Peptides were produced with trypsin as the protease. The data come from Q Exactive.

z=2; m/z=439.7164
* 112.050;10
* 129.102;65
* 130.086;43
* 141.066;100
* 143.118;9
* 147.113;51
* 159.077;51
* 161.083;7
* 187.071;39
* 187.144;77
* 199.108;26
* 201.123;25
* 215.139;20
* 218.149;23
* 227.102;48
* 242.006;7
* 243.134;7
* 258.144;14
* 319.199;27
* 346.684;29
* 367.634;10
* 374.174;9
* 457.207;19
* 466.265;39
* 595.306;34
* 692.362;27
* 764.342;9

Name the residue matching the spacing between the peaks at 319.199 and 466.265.
Observed 147.066, residue mass 147.068, matched to phenylalanine (F).

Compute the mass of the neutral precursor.
877.418 Da, i.e. (m/z − 1.00728) × 2.

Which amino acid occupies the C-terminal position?
Lysine [K].

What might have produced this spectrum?
ADPEFTAK [confident, 99%]

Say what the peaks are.
147.113  y1
218.149  y2
319.199  y3
466.265  y4
595.306  y5
692.362  y6
346.684  y6^2+
187.071  b2
129.102  y1-H2O
130.086  y1-NH3
201.123  y2-NH3
159.077  a2
199.108  int(PE-CO)
227.102  int(PE)
374.174  int(PEF)

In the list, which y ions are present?
y1, y2, y3, y4, y5 and y6.